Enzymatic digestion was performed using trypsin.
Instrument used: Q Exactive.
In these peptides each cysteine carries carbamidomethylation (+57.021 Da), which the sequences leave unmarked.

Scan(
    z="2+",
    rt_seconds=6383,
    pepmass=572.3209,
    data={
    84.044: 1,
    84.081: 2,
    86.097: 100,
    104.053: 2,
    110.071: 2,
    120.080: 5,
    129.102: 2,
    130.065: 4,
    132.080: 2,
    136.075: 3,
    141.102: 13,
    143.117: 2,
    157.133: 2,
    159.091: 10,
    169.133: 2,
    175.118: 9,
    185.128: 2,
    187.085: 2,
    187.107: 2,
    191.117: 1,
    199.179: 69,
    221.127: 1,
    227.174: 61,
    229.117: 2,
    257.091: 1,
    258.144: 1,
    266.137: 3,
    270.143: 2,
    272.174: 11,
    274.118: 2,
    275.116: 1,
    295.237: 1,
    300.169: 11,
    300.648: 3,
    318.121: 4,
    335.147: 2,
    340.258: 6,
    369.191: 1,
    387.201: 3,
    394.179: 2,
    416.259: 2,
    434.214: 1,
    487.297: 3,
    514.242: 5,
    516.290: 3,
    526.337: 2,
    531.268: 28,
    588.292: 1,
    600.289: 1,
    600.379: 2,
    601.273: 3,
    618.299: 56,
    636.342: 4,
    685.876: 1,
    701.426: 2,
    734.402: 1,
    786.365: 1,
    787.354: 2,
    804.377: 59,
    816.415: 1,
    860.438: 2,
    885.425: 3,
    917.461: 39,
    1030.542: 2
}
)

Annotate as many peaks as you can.
175.118 y1
335.147 y2
434.214 y3
531.268 y4
266.137 y4(2+)
618.299 y5
804.377 y6
917.461 y7
1030.542 y8
227.174 b2
340.258 b3
526.337 b4
318.121 y2-17
514.242 y4-17
600.289 y5-18
601.273 y5-17
300.648 y5-18(2+)
786.365 y6-18
787.354 y6-17
394.179 y6-17(2+)
199.179 a2
272.174 int IW-28
274.118 int WS
300.169 int IW
369.191 int IWS-18
387.201 int IWS
86.097 Imm-L/I
159.091 Imm-W

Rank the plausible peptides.
LIIWSPVCR
How sure: 0.99
Further peaks fit a co-eluting peptide: LREEIEDMTLALQR, 3+, precursor 572.97. Ions: y3 416.259, y4 487.297, y5 600.379, y6 701.426, b7 885.425